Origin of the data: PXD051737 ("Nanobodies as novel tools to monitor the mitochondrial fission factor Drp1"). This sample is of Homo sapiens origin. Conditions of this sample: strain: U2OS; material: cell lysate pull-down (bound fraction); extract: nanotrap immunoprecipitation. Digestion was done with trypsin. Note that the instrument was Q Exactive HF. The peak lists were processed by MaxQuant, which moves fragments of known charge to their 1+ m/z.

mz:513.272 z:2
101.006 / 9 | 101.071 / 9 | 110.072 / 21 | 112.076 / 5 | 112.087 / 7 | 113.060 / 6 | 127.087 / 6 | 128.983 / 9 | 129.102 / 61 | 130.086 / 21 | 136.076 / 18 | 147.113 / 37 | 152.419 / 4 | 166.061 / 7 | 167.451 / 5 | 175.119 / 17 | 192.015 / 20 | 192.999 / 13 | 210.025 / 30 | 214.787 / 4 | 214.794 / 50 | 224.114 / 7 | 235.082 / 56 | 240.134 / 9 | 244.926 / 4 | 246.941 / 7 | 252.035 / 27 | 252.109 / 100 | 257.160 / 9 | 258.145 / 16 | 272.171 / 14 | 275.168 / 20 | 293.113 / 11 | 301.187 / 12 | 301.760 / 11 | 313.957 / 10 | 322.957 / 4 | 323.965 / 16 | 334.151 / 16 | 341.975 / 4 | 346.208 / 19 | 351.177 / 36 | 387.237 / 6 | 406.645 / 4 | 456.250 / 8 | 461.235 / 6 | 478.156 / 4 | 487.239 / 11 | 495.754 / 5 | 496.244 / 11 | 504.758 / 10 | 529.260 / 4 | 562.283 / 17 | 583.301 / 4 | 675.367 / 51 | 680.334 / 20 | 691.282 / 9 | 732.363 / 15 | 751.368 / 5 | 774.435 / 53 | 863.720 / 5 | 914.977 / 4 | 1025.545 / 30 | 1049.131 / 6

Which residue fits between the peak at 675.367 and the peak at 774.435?
The match is valine (V): gap 99.068, residue mass 99.068.

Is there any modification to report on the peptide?
Nope.

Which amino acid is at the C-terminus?
Lysine, K.

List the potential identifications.
NHVLTDAQK
Confidence in the match: 99%
Alternative assignments: none

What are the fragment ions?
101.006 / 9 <n/a> | 101.071 / 9 <imm Q> | 110.072 / 21 <imm H> | 112.076 / 5 <n/a> | 112.087 / 7 <n/a> | 113.060 / 6 <n/a> | 127.087 / 6 <n/a> | 128.983 / 9 <n/a> | 129.102 / 61 <y1-H2O> | 130.086 / 21 <y1-NH3> | 136.076 / 18 <n/a> | 147.113 / 37 <y1> | 152.419 / 4 <n/a> | 166.061 / 7 <n/a> | 167.451 / 5 <n/a> | 175.119 / 17 <n/a> | 192.015 / 20 <n/a> | 192.999 / 13 <n/a> | 210.025 / 30 <n/a> | 214.787 / 4 <n/a> | 214.794 / 50 <n/a> | 224.114 / 7 <a2> | 235.082 / 56 <b2-NH3> | 240.134 / 9 <n/a> | 244.926 / 4 <n/a> | 246.941 / 7 <n/a> | 252.035 / 27 <n/a> | 252.109 / 100 <b2> | 257.160 / 9 <y2-H2O> | 258.145 / 16 <y2-NH3> | 272.171 / 14 <n/a> | 275.168 / 20 <y2> | 293.113 / 11 <n/a> | 301.187 / 12 <n/a> | 301.760 / 11 <n/a> | 313.957 / 10 <n/a> | 322.957 / 4 <n/a> | 323.965 / 16 <n/a> | 334.151 / 16 <b3-NH3> | 341.975 / 4 <n/a> | 346.208 / 19 <y3> | 351.177 / 36 <b3> | 387.237 / 6 <n/a> | 406.645 / 4 <n/a> | 456.250 / 8 <y8²⁺> | 461.235 / 6 <y4> | 478.156 / 4 <n/a> | 487.239 / 11 <n/a> | 495.754 / 5 <n/a> | 496.244 / 11 <n/a> | 504.758 / 10 <p-NH3²⁺> | 529.260 / 4 <n/a> | 562.283 / 17 <y5> | 583.301 / 4 <n/a> | 675.367 / 51 <y6> | 680.334 / 20 <b6> | 691.282 / 9 <n/a> | 732.363 / 15 <n/a> | 751.368 / 5 <b7> | 774.435 / 53 <y7> | 863.720 / 5 <n/a> | 914.977 / 4 <n/a> | 1025.545 / 30 <n/a> | 1049.131 / 6 <n/a>

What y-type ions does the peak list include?
y1, y2, y3, y4, y5, y6, y7 and y8.

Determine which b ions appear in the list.
b2, b3, b6 and b7.

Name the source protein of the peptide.
ATP-dependent DNA helicase Q1 (RECQL, P46063), residues 259 to 267.